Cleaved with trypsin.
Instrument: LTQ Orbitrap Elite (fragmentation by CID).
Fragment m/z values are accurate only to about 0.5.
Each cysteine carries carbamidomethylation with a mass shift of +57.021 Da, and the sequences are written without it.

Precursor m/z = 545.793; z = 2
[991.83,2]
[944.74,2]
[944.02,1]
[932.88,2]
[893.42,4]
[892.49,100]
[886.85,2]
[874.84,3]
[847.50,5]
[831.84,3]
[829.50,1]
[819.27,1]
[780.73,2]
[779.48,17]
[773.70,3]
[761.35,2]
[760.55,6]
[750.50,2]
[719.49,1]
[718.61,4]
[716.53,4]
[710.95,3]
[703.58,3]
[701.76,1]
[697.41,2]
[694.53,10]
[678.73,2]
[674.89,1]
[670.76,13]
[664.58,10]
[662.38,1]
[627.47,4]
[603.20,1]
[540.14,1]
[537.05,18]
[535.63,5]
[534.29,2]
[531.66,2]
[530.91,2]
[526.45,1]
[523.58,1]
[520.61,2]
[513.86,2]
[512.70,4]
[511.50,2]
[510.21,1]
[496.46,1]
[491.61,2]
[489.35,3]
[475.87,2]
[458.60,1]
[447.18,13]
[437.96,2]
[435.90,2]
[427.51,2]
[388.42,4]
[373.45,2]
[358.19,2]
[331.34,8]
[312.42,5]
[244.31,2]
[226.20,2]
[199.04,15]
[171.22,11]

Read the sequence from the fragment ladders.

The precursor is at m/z 545.793, its charge is 2+, and its neutral mass is 1089.571 Da.

From the C-terminus, the y series, with water plus one proton (19.018) as its origin:
y? 331.34: +312.32 = possibly R + R
y? 388.42: +57.08 = G
y? 535.63: +147.21 = F
y? 664.58: +128.95 = E
y? 779.48: +114.90 = D
y? 892.49: +113.01 = L/I
Final y -> MH+: 198.09 = possibly P + T, or V + V (order not shown)

In the b series, reading runs from the N-terminus and begins at a proton (1.007):
b2 199.04: +198.03 = possibly P + T, or V + V (order not shown)
b3 312.42: +113.38 = L/I
b4 427.51: +115.09 = D
b6 703.58: +276.07 = possibly E + F, or E + M(+15.99), or L/I + Y (order not shown)
b7 760.55: +56.97 = G
b8 847.50: +86.95 = S
Remainder from the last b ion to MH+ minus water: 225.07 = possibly K/Q + P (order not shown)

So far the sequence reads <198.03>LDEFGS<225.07>, with masses in place of the unread parts. Each L may be isoleucine.

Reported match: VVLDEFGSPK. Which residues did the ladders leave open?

VV accounts for the 198.03 gap (calc. 198.137).
PK accounts for the 225.07 gap (calc. 225.148).
Calculated mass 1089.571 Da; observed 1089.571 Da.

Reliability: firm
What each peak is: 171.22 is a2 | 199.04 is b2 | 312.42 is b3 | 331.34 is y3 | 388.42 is y4 | 427.51 is b4 | 447.18 is y8²⁺ | 535.63 is y5 | 537.05 is parent-H2O²⁺ | 664.58 is y6 | 703.58 is b6 | 760.55 is b7 | 779.48 is y7 | 847.50 is b8 | 892.49 is y8 | 893.42 is y8 13C